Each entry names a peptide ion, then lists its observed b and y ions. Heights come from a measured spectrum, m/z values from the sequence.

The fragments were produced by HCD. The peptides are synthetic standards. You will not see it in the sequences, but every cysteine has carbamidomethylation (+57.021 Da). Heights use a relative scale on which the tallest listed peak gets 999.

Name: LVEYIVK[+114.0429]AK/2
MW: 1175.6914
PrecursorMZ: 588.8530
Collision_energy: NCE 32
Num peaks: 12
147.113 230 y1
213.160 619 b2
218.150 120 y2
342.202 400 b3
460.288 480 y3
505.266 160 b4
559.356 609 y4
618.350 120 b5
672.440 430 y5
835.504 539 y6
964.546 999 y7
1063.615 140 y8

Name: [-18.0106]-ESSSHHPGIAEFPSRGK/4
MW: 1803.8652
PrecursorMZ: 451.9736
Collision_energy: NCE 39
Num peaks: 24
147.113 20 y1
199.071 20 b2
204.134 40 y2
272.664 260 y5²⁺
324.130 30 b6²⁺
346.198 30 y6²⁺
360.235 40 y3
372.657 20 b7²⁺
401.167 539 b8²⁺
421.191 30 b12³⁺
447.267 440 y4
457.709 310 b9²⁺
493.228 210 b10²⁺
510.194 210 b5
544.320 999 y5
557.749 60 b11²⁺
647.253 340 b6
691.389 100 y6
801.327 140 b8
820.431 30 y7
891.468 40 y8
914.411 60 b9
985.449 40 b10
1114.491 20 b11

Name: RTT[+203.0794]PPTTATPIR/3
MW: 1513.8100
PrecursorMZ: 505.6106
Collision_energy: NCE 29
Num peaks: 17
175.119 470 y1
193.132 140 y3²⁺
243.655 50 y4²⁺
258.156 30 b2
385.256 989 y3
477.274 210 y9²⁺
486.303 989 y4
557.341 949 y5
562.283 180 b3
658.388 999 y6
756.389 70 b5
759.436 310 y7
856.489 130 y8
857.436 240 b6
953.541 70 y9
958.484 60 b7
1029.521 50 b8